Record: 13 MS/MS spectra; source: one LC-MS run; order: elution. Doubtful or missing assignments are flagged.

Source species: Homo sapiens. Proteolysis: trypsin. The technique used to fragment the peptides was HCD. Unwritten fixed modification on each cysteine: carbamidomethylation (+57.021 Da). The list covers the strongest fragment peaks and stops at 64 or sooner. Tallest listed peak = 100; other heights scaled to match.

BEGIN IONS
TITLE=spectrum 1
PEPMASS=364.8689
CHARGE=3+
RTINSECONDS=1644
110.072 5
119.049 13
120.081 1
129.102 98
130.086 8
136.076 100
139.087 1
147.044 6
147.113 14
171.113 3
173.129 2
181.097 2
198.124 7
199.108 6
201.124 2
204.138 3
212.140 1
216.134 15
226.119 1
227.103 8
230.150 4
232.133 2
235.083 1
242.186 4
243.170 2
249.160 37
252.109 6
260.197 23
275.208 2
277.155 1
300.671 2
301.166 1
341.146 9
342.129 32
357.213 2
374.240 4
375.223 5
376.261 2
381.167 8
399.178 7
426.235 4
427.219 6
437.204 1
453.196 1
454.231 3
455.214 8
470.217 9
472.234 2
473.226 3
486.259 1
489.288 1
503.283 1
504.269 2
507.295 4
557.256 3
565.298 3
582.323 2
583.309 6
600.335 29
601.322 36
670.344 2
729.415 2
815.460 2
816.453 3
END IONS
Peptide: YISKPEN[Deamidated]LK
Match confidence: 99%
Also possible: none
Labelled peaks: y1 +K 147.113, y2 +L 260.197, y3 +N[Deamidated] 375.223, y4 +E 504.269, y5 +P 601.322, y5 2+ 301.166, y6 +K 729.415, y7 +S 816.453, b2 +YI 277.155, y1-H2O 129.102, y1-NH3 130.086, y2-H2O 242.186, y2-NH3 243.170, y3-H2O 357.213, y4-H2O 486.259, y5-H2O 583.309, a2 249.160, IS-CO internal 173.129, SK-H2O internal 198.124, PE-CO internal 199.108, IS internal 201.124, SK internal 216.134, PE internal 227.103, PEN[Deamidated] internal 342.129, PEN[Deamidated]L internal 455.214, imm Y 136.076

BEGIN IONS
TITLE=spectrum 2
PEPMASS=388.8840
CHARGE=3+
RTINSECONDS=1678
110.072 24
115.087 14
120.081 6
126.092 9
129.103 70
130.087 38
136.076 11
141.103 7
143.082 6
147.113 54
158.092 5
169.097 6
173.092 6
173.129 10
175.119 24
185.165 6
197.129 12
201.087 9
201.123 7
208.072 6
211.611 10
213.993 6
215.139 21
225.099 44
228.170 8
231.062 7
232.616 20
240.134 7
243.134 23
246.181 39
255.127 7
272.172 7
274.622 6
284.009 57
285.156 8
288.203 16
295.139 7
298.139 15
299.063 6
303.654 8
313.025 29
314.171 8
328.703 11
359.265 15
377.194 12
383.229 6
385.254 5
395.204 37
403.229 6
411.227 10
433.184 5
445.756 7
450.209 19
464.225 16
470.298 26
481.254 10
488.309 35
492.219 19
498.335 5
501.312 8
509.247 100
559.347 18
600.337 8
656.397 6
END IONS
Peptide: [Acetyl]-SHKNPAEIVK
Match confidence: 98%
Also possible: none
Labelled peaks: y1 +K 147.113, y2 +V 246.181, y3 +I 359.265, y4 +E 488.309, y5 +A 559.347, y6 +P 656.397, y6 2+ 328.703, b3 +[Acetyl]-SHK 395.204, b4 +N 509.247, b4 2+ 255.127, b5 2+ +P 303.654, y1-H2O 129.103, y1-NH3 130.087, y2-H2O 228.170, y4-H2O 470.298, b3-H2O 377.194, b4-NH3 492.219, b5-NH3 2+ 295.139, a4 481.254, PA-CO internal 141.103, PA internal 169.097, AE-CO internal 173.092, AE internal 201.087, EI-CO internal 215.139, EI internal 243.134, PAE internal 298.139, AEI internal 314.171, PAEI internal 411.227, imm H 110.072

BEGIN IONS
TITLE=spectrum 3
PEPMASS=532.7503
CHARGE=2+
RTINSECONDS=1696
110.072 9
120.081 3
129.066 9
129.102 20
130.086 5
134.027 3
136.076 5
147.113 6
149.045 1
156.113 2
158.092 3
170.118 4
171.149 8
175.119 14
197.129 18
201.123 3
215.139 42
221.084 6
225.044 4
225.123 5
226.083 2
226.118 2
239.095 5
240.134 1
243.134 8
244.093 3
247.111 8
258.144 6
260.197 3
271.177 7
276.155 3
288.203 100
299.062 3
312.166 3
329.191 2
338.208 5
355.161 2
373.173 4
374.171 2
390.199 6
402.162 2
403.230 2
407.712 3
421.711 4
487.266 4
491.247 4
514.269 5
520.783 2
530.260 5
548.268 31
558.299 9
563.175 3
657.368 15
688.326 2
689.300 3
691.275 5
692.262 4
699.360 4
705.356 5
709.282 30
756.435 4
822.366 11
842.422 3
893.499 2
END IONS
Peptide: EILCGTN[Deamidated]EK
Match confidence: 98%
Also possible: none
Labelled peaks: y1 +K 147.113, y2 +E 276.155, y6 709.282, y7 +L 822.366, b2 +EI 243.134, y1-H2O 129.102, y1-NH3 130.086, y2-H2O 258.144, y3-H2O 373.173, y6-H2O 691.275, y6-NH3 692.262, b2-H2O 225.123, b3-H2O 338.208, a2 215.139

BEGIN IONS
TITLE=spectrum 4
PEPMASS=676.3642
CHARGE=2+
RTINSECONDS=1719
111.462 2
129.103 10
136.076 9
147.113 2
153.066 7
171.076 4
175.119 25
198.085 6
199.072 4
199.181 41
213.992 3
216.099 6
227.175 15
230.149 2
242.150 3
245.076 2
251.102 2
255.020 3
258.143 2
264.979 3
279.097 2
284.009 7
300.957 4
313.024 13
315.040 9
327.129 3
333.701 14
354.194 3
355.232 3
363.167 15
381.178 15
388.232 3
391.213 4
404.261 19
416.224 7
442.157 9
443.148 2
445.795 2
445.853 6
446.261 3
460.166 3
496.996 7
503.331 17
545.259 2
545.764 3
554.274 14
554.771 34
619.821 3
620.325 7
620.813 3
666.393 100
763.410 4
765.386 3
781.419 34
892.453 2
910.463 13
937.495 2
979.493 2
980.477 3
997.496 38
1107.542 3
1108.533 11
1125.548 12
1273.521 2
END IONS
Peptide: LLQSEN[Deamidated]YVTKR
Match confidence: 99%
Also possible: none
Labelled peaks: y1 +R 175.119, y3 +TK 404.261, y4 +V 503.331, y5 +Y 666.393, y5 2+ 333.701, y6 +N[Deamidated] 781.419, y6 2+ 391.213, y7 +E 910.463, y8 +S 997.496, y9 +Q 1125.548, y10 2+ +L 619.821, b2 +LL 227.175, b3 +Q 355.232, y6-H2O 763.410, y7-H2O 892.453, y8-H2O 979.493, y9-H2O 1107.542, y9-NH3 1108.533, y9-NH3 2+ 554.771, a2 199.181, QS-H2O internal 198.085, QS internal 216.099, TK internal 230.149, LQ internal 242.150, EN[Deamidated] internal 245.076, N[Deamidated]Y-CO internal 251.102, N[Deamidated]Y internal 279.097, QSEN[Deamidated] internal 460.166, imm Y 136.076

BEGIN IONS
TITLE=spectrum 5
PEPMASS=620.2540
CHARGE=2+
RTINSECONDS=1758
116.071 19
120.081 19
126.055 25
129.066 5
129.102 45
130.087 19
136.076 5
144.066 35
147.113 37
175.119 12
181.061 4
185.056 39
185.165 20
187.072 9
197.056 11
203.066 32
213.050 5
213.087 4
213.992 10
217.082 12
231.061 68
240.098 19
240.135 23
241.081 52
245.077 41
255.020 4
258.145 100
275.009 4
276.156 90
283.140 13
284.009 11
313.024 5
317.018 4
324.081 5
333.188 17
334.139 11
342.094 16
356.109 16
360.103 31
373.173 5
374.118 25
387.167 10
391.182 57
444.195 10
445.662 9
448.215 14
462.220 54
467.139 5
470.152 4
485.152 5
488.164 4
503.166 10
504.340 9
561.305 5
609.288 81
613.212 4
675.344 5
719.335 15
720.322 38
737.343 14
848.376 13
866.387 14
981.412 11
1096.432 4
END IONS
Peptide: [Acetyl]-TDDEQFADEK
Match confidence: 99%
Also possible: none
Labelled peaks: y1 +K 147.113, y2 +E 276.156, y3 +D 391.182, y4 +A 462.220, y5 +F 609.288, y6 +Q 737.343, y7 +E 866.387, y8 +D 981.412, y9 +D 1096.432, b1 +[Acetyl]-T 144.066, b3 +DD 374.118, b4 +E 503.166, y1-H2O 129.102, y1-NH3 130.087, y2-H2O 258.145, y3-H2O 373.173, y6-H2O 719.335, y6-NH3 720.322, y7-H2O 848.376, b2-H2O 241.081, b3-H2O 356.109, b4-H2O 485.152, b5-H2O 613.212, a1 116.071, AD internal 187.072, DD-CO internal 203.066, DE-CO internal 217.082, DD internal 231.061, DE internal 245.077, FAD internal 334.139, DDE-H2O internal 342.094, DDE internal 360.103, DDEQ internal 488.164, imm F 120.081

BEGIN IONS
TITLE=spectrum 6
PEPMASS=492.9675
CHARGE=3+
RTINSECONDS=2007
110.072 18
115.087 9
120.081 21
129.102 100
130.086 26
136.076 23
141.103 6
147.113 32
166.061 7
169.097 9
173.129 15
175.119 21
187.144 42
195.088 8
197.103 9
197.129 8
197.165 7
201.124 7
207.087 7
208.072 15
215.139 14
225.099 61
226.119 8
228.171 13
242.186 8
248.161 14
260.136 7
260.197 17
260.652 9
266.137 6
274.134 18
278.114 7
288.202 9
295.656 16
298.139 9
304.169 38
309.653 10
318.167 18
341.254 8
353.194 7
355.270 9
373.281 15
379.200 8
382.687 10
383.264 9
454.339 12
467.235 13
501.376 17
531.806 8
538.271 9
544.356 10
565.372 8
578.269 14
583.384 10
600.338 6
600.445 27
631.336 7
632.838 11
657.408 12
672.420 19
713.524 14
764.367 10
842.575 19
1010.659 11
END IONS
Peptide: SHKNPAEIVKILK
Match confidence: 99%
Also possible: none
Labelled peaks: y1 +K 147.113, y2 +L 260.197, y3 +I 373.281, y3 2+ 187.144, y4 +K 501.376, y5 +V 600.445, y6 +I 713.524, y7 +E 842.575, y9 +PA 1010.659, b2 +SH 225.099, b3 +K 353.194, b4 +N 467.235, b6 2+ +PA 318.167, b7 +E 764.367, b7 2+ 382.687, y1-H2O 129.102, y1-NH3 130.086, y2-H2O 242.186, y3-H2O 355.270, b2-H2O 207.087, b5-NH3 2+ 274.134, b6-NH3 2+ 309.653, a2 197.103, PA-CO internal 141.103, PA internal 169.097, VK internal 228.171, PAE internal 298.139, IVK internal 341.254, IVKI internal 454.339, imm H 110.072

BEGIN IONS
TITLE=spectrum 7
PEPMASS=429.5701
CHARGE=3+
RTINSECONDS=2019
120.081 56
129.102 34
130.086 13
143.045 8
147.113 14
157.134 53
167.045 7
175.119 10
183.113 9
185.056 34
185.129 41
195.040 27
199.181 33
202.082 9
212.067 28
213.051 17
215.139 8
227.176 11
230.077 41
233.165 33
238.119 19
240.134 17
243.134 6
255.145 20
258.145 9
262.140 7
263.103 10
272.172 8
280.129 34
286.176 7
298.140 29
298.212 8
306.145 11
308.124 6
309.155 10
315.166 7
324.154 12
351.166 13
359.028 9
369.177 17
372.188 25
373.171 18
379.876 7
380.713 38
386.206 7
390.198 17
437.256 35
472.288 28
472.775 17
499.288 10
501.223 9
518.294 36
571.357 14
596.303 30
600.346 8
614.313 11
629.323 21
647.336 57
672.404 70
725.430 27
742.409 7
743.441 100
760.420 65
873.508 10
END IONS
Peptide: DNLAILEKQDK
Match confidence: 99%
Also possible: none
Labelled peaks: y1 +K 147.113, y2 +D 262.140, y3 +Q 390.198, y4 +K 518.294, y5 +E 647.336, y6 +L 760.420, y6 2+ 380.713, y7 +I 873.508, y7 2+ 437.256, y8 2+ +A 472.775, b2 +DN 230.077, y1-H2O 129.102, y1-NH3 130.086, y3-H2O 372.188, y3-NH3 373.171, y5-H2O 629.323, y6-H2O 742.409, b2-H2O 212.067, b2-NH3 213.051, a2 202.082, a3 315.166, LAI internal 298.212, EKQ internal 386.206, LEKQ internal 499.288

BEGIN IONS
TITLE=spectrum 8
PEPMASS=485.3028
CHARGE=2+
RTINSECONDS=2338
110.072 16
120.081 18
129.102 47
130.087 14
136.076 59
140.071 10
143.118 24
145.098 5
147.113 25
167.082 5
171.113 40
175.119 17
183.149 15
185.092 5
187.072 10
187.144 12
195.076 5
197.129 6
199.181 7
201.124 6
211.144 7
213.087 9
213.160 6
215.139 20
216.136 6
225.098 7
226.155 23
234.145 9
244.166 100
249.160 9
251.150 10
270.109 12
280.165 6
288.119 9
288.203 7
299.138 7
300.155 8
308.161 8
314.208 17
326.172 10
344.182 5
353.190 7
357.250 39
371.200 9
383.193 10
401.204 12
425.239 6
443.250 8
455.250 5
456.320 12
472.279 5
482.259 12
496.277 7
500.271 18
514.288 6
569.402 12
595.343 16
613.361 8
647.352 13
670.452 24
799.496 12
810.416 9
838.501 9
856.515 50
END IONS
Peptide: IGETLVLPK
Match confidence: 99%
Also possible: none
Labelled peaks: y1 +K 147.113, y2 +P 244.166, y3 +L 357.250, y4 +V 456.320, y5 +L 569.402, y6 +T 670.452, y7 +E 799.496, y8 +G 856.515, b2 +IG 171.113, b3 +E 300.155, b4 +T 401.204, b5 +L 514.288, b6 +V 613.361, y1-H2O 129.102, y1-NH3 130.087, y2-H2O 226.155, y8-H2O 838.501, b4-H2O 383.193, b5-H2O 496.277, b6-H2O 595.343, a2 143.118, LP-CO internal 183.149, GE internal 187.072, TL-CO internal 187.144, TL-H2O internal 197.129, LP internal 211.144, LV internal 213.160, TL internal 215.139, GET-H2O internal 270.109, GET internal 288.119, TLV internal 314.208, ETL-H2O internal 326.172, ETL internal 344.182, ETLV internal 443.250

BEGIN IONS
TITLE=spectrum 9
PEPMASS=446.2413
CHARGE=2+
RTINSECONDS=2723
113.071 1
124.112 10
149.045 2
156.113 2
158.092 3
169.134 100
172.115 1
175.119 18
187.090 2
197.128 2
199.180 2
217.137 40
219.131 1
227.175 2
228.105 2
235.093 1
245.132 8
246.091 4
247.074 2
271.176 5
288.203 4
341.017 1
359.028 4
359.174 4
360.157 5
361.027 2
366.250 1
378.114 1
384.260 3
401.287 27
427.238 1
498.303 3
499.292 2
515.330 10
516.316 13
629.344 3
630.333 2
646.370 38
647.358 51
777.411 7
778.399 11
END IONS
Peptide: LMMN[Deamidated]LLR
Match confidence: 99%
Also possible: none
Labelled peaks: y1 +R 175.119, y2 +L 288.203, y3 +L 401.287, y4 +N[Deamidated] 516.316, y5 +M 647.358, y6 +M 778.399, b2 +LM 245.132, y1-NH3 158.092, y2-NH3 271.176, y3-NH3 384.260, y4-H2O 498.303, y4-NH3 499.292, y5-NH3 630.333, a2 217.137, LL-CO internal 199.180, LL internal 227.175, MN[Deamidated] internal 247.074, MN[Deamidated]L internal 360.157, MMN[Deamidated] internal 378.114

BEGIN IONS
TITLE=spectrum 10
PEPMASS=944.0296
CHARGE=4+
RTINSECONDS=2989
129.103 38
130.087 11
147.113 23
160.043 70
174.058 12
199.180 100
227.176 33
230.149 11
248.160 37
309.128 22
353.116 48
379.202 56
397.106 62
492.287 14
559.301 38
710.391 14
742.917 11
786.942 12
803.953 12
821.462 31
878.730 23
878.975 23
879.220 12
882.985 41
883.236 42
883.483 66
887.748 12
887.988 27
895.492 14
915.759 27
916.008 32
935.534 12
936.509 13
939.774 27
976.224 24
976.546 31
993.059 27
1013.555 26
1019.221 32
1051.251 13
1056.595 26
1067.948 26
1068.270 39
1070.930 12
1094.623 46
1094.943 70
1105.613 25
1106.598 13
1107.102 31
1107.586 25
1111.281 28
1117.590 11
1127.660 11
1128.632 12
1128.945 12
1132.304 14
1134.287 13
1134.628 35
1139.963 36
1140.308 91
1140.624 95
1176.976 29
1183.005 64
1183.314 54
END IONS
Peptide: LLQSENYVTKRQSLKLLGELILDRHNFAIMTK via the M+1 peak
Match confidence: 85%
Also possible: none
Labelled peaks: y1 +K 147.113, y2 +T 248.160, y3 +M 379.202, y4 +I 492.287, y6 +FA 710.391, y9 +RHN 1117.590, y9 2+ 559.301, y18 2+ 1056.595, y27 3+ 1067.948, y29 3+ +SE 1139.963, b2 +LL 227.176, y1-H2O 129.103, y1-NH3 130.087, y2-H2O 230.149, a2 199.180

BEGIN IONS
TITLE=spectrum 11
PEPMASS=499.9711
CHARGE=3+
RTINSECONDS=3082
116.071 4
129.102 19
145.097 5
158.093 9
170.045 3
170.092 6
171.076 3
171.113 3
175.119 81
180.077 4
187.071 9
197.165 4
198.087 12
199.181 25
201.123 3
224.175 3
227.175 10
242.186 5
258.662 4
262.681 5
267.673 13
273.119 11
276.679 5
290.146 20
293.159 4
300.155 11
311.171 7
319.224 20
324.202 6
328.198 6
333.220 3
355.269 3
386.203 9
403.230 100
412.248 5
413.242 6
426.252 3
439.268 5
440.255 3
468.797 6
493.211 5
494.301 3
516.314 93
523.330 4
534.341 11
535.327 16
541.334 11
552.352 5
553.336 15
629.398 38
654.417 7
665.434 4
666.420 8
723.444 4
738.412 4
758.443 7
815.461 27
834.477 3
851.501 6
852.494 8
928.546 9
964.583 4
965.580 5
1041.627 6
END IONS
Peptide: QSLKLLGELLLDR
Match confidence: 50%
Also possible: QSLKLLGELILDR, 50%
Mass alone cannot separate the I and L versions.
Labelled peaks for the first candidate: y1 +R 175.119, y2 +D 290.146, y3 +L 403.230, y4 +L 516.314, y4 2+ 258.662, y5 +L 629.398, y6 +E 758.443, y7 +G 815.461, y8 +L 928.546, y9 +L 1041.627, y1-NH3 158.093, y2-NH3 273.119, y3-NH3 386.203, b2-H2O 198.087, b3-H2O 311.171, b4-H2O 439.268, b4-NH3 440.255, b5-H2O 552.352, b5-NH3 553.336, b5-H2O 2+ 276.679, b6-H2O 665.434, b6-NH3 666.420, b6-H2O 2+ 333.220, b7-NH3 723.444, b8-H2O 851.501, b8-H2O 2+ 426.252, b9-H2O 964.583, prec-NH3 3+ 494.301, LG internal 171.113, GE internal 187.071, LL-CO internal 199.181, SL internal 201.123, LL internal 227.175, LK internal 242.186, LGE internal 300.155, LKL internal 355.269, LLGE internal 413.242, b9-H2O isotope 965.580

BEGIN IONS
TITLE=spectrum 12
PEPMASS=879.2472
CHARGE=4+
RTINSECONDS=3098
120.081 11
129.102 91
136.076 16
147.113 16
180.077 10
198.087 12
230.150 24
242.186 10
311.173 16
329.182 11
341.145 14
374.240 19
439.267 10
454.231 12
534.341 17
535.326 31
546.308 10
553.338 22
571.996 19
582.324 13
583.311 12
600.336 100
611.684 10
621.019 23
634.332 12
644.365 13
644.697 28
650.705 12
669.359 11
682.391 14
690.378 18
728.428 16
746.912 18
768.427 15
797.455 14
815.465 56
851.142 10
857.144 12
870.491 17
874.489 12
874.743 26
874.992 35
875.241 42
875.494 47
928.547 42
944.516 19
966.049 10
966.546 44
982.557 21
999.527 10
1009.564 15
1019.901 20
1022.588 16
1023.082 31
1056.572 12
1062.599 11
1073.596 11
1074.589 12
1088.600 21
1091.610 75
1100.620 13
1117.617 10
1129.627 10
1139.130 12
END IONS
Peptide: QSLKLLGELILDRHNFAIMTKYISKPENLK via the M+1 peak
Match confidence: 90%
Also possible: none
Labelled peaks: y1 +K 147.113, y3 +NL 374.240, y5 +PE 600.336, y6 +K 728.428, y7 +S 815.465, y8 +I 928.547, y9 +Y 1091.610, y9 2+ 546.308, b3 +QSL 329.182, y1-H2O 129.102, y2-H2O 242.186, y5-H2O 582.324, y5-NH3 583.311, y7-H2O 797.455, y9-H2O 1073.596, y9-NH3 1074.589, b2-H2O 198.087, b3-H2O 311.173, b4-H2O 439.267, b5-NH3 553.338, b17-H2O 2+ 966.049, b17-NH3 2+ 966.546, b18-H2O 2+ 1022.588, b18-NH3 2+ 1023.082, b19-NH3 2+ 1088.600, b20-NH3 2+ 1139.130, prec-H2O 4+ 874.489, prec-NH3 4+ 874.743, TK internal 230.150, PEN internal 341.145, PENL internal 454.231, imm F 120.081, imm Y 136.076, prec-NH3 4+ isotope 874.992, prec-NH3 4+ 2nd isotope 875.241, prec-NH3 4+ 3rd isotope 875.494

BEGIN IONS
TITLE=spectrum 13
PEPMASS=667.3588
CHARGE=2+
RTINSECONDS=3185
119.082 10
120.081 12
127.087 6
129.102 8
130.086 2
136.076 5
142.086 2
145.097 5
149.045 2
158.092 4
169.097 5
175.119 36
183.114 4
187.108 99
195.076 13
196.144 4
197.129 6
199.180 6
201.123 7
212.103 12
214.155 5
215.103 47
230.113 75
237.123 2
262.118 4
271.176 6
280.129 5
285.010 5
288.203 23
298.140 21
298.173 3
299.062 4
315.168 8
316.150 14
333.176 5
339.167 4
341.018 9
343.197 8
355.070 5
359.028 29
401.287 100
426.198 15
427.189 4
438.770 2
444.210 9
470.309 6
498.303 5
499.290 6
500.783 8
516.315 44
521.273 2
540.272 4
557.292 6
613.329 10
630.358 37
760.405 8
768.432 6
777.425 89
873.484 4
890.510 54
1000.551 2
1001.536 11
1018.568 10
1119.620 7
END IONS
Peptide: DVTQIFNN[Deamidated]ILR
Match confidence: 99%
Also possible: none
Labelled peaks: y1 +R 175.119, y2 +L 288.203, y3 +I 401.287, y4 +N[Deamidated] 516.315, y5 +N 630.358, y6 +F 777.425, y7 +I 890.510, y8 +Q 1018.568, y9 +T 1119.620, b2 +DV 215.103, b3 +T 316.150, b4 +Q 444.210, b5 +I 557.292, y1-NH3 158.092, y2-NH3 271.176, y4-H2O 498.303, y4-NH3 499.290, y5-NH3 613.329, y6-NH3 760.405, y7-NH3 873.484, y8-NH3 1001.536, b3-H2O 298.140, b4-H2O 426.198, b5-NH3 540.272, a2 187.108, VT-H2O internal 183.114, VT internal 201.123, TQ-H2O internal 212.103, TQ internal 230.113, FN internal 262.118, TQI internal 343.197, imm F 120.081